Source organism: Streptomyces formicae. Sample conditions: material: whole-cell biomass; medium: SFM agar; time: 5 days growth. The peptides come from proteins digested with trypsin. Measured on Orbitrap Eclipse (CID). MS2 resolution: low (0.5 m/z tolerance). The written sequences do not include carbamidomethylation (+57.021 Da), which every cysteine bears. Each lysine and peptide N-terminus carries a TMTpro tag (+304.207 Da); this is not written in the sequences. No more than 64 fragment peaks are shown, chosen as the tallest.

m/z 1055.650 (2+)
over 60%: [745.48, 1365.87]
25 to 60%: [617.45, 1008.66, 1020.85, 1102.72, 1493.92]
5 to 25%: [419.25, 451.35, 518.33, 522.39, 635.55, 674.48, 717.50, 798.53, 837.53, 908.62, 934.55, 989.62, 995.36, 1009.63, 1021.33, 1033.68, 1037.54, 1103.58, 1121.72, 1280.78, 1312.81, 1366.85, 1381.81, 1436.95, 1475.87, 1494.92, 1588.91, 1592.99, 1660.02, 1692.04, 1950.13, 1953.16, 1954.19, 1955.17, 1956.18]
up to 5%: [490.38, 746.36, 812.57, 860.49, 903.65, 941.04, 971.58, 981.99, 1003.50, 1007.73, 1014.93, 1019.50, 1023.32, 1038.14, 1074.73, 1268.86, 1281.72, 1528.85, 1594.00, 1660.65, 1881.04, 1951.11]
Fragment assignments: 451.35 is y1 +K, 522.39 is y2 +A, 635.55 is y3 +I, 798.53 is y4 +Y, 1008.66 is y6 +PI, 1121.72 is y7 +L, 1268.86 is y8 +F, 1365.87 is y9 +P, 1436.95 is y10 +A, 1493.92 is y11 +G, 1592.99 is y12 +V, 1692.04 is y13 +V, 419.25 is b1 +N, 518.33 is b2 +V, 617.45 is b3 +V, 674.48 is b4 +G, 745.48 is b5 +A, 989.62 is b7 +PF, 1102.72 is b8 +L, 1312.81 is b10 +PI, 1475.87 is b11 +Y, 1588.91 is b12 +I, 1660.02 is b13 +A, 971.58 is b7-H2O, 490.38 is a2, 717.50 is a5, 1074.73 is a8, 746.36 is b5 isotope, 1009.63 is y6 isotope, 1103.58 is b8 isotope, 1366.85 is y9 isotope, 1494.92 is y11 isotope, 1594.00 is y12 isotope
Peptide matches:
1. NVVGAPFLPIYIAK (0.99)
Theoretical neutral mass: 2109.2847 Da
Share of listed intensity explained: 70%
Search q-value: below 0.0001
Protein match: Cytochrome bc1 complex cytochrome b subunit (KY5_6982, A0A291QJK3)